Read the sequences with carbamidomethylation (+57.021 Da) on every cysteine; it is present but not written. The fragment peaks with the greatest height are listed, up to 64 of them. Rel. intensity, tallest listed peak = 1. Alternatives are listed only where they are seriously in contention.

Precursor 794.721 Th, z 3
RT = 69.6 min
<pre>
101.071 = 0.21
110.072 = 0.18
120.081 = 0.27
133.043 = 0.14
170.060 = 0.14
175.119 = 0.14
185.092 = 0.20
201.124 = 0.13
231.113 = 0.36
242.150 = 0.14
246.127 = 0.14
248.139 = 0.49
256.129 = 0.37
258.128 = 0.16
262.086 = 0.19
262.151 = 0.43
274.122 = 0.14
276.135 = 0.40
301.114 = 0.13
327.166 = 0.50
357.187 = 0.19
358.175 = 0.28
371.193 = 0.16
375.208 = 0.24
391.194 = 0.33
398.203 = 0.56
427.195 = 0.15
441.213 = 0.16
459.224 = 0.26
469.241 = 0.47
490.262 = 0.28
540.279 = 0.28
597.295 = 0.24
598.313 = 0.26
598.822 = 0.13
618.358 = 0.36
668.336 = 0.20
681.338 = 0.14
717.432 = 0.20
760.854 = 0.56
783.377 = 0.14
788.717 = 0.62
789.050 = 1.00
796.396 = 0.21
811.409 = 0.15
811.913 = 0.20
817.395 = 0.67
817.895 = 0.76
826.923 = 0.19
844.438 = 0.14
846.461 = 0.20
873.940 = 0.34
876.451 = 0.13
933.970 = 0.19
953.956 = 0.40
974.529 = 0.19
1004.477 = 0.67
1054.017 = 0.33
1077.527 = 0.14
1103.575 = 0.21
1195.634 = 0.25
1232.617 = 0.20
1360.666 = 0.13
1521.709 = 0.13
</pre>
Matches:
#1 QFVTCILCQEEQEVKVESR - 99%
Chemical formula: C100H164N28O35S2 | Taxon: Homo sapiens | Neutral mass: 2381.141 Da
Ions assigned:
175.119: y1 +R
262.151: y2 +S
391.194: y3 +E
490.262: y4 +V
618.358: y5 +K
717.432: y6 +V
846.461: y7 +E
974.529: y8 +Q
1103.575: y9 +E
1232.617: y10 +E
1360.666: y11 +Q
760.854: y12^2 +C
817.395: y13^2 +L
873.940: y14^2 +I
953.956: y15^2 +C
1004.477: y16^2 +T
1054.017: y17^2 +V
276.135: b2 +QF
375.208: b3 +V
358.175: b3-17
459.224: b4-17
844.438: b7-18
101.071: a1
248.139: a2
788.717: p-18^3
789.050: p-17^3
201.124: internal-VT
246.127: internal-CI-28
262.086: internal-TC
274.122: internal-CI
120.081: immonium F
133.043: immonium C(cam)
817.895: y13^2 isotope

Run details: Taxon: Homo sapiens. Sample conditions: extract: whole proteome; method: triplex SILAC (light/medium/heavy), basic reversed-phase fractionation, Q Exactive; silac mix: light DMSO, medium lenalidomide 1 uM, heavy lenalidomide 10 uM; fraction: 05. Digestion enzyme: trypsin. Fragmentation | HCD.